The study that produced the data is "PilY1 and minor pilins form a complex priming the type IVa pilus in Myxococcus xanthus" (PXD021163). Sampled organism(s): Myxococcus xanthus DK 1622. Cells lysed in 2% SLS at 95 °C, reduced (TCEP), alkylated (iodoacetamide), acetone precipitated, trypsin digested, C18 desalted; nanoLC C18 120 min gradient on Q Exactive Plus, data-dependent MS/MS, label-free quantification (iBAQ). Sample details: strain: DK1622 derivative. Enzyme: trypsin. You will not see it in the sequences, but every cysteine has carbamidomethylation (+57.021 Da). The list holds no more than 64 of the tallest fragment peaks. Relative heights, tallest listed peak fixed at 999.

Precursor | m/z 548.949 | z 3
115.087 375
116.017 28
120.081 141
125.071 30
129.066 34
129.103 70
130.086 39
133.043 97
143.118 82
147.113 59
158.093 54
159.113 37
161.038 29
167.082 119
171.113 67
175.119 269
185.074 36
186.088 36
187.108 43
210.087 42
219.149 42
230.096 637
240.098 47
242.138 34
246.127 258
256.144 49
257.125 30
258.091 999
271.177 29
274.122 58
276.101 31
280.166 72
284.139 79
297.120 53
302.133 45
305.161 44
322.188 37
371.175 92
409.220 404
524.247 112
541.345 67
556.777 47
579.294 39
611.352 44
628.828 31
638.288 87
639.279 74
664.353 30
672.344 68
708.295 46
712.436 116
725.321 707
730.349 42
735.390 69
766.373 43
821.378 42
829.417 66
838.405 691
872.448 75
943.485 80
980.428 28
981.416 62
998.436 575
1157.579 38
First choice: LGMSVDVAHASESTLK
Probability correct: 90%
Alternatives: none
Theoretical neutral mass: 1643.8189 Da; Bond coverage: 10 of 15; Organism: Myxococcus xanthus; Neutral mass: 1643.825 Da
Marked peaks: 129.103 y1-H2O, 130.086 y1-NH3, 143.118 a2, 147.113 y1, 171.113 b2, 284.139 b3-H2O, 371.175 b4-H2O, 579.294 y11++, 628.828 y12++, 664.353 y6, 672.344 y13++, 735.390 y7, 766.373 y15++, 872.448 y8, 943.485 y9, 1157.579 y11